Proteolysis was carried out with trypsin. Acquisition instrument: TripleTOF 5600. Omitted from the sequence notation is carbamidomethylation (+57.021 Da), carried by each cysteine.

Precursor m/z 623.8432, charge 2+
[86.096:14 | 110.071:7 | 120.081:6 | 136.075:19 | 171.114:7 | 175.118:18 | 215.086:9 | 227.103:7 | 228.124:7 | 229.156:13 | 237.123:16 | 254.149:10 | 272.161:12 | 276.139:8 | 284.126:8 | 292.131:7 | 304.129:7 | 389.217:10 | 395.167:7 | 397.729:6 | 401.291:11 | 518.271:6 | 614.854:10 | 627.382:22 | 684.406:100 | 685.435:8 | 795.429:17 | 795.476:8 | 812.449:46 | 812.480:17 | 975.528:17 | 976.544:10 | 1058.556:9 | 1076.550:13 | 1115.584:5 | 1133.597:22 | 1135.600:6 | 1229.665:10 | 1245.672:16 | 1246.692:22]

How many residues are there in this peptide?
The peptide is 11 residues long.

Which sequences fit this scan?
IGTYQGPELIR (confidence 0.99)

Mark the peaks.
86.096 = L/I immonium, 136.075 = Y immonium, 171.114 = b_2, 175.118 = y_1, 227.103 = internal-PE, 254.149 = b_3-H2O, 272.161 = b_3, 284.126 = internal-GPE, 292.131 = internal-YQ, 397.729 = y_7-H2O^2, 401.291 = y_3, 627.382 = y_5, 684.406 = y_6, 795.429 = y_7-NH3, 975.528 = y_8, 1058.556 = y_9-H2O, 1115.584 = y_10-H2O, 1133.597 = y_10

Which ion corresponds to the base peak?
At m/z 684.406 the ion is y_6, which denotes the last 6 residues (GPELIR), charge 1+.

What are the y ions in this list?
y1, y3, y5, y6, y8 and y10.